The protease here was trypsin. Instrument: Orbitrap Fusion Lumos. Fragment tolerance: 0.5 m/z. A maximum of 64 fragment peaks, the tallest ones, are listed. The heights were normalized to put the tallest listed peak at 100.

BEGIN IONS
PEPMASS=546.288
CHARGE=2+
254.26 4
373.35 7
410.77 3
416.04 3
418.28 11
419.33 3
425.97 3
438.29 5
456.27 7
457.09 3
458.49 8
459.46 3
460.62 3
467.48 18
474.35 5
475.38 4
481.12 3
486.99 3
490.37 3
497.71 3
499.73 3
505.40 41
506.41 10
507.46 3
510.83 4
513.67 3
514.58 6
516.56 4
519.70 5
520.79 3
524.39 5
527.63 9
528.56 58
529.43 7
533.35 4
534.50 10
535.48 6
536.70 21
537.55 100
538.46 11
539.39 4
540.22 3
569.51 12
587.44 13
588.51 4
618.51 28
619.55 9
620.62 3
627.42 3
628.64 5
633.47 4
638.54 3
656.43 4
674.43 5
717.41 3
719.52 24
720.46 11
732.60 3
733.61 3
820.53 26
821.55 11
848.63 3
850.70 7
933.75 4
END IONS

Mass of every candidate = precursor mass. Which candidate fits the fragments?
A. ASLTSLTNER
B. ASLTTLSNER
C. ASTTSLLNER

(B)
How many b and y ions does each candidate match? 11 for A, 13 for B and 5 for C.

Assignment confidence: 99%
Fragment ions:
- 254.26: b3-H2O
- 373.35: b4
- 418.28: y3
- 419.33: y3 iso1
- 458.49: y8-H2O^2
- 467.48: y8^2
- 474.35: b5
- 505.40: y4
- 506.41: y4 iso1
- 537.55: parent-H2O^2
- 569.51: b6-H2O
- 587.44: b6
- 588.51: b6 iso1
- 618.51: y5
- 619.55: y5 iso1
- 656.43: b7-H2O
- 674.43: b7
- 719.52: y6
- 720.46: y6 iso1
- 820.53: y7
- 821.55: y7 iso1